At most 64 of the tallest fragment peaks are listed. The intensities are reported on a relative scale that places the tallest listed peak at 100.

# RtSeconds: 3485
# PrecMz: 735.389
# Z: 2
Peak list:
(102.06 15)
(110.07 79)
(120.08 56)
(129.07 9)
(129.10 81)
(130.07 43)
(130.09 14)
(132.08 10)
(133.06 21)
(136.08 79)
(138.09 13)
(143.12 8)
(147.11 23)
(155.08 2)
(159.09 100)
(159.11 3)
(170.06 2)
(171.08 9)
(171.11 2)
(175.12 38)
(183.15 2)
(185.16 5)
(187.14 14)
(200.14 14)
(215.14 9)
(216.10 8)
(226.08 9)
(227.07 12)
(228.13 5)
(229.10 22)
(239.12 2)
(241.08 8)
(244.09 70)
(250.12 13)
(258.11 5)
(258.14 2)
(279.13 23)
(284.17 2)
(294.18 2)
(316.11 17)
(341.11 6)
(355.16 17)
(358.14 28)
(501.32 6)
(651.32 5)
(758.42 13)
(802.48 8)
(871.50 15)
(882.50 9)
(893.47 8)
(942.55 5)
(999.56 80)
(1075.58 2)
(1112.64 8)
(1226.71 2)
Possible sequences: {"DQNIGALQELGGVR": "near certain, 99%"}
Modifications: none; Intensity explained: 29%; Precursor neutral mass: 1468.763 Da; Residues whose order the peaks leave open: D1-Q2, G5-A6, Q8-E9, L10-V13
Assignments: 102.06 is imm E, 175.12 is y(1), 216.10 is a(2), 226.08 is b(2)-H2O, 227.07 is b(2)-NH3, 228.13 is LGG internal, 244.09 is b(2), 341.11 is b(3)-NH3, 358.14 is b(3), 501.32 is y(5), 758.42 is y(7), 871.50 is y(8), 999.56 is y(10), 1112.64 is y(11)

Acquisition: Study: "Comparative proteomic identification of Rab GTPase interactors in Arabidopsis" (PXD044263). Derived from Arabidopsis thaliana. The sample: strain: Col-0; material: roots; treatment: naphthyl acetic acid; dose: 5 µM; time: 3 days after treatment (17 days growth); medium: 0.3x Murashige and Skoog, 1% sucrose, liquid; extract: anti-GFP co-immunoprecipitation of crosslinked microsomes. Peptides were produced with trypsin as the protease. MS/MS acquired on Q Exactive.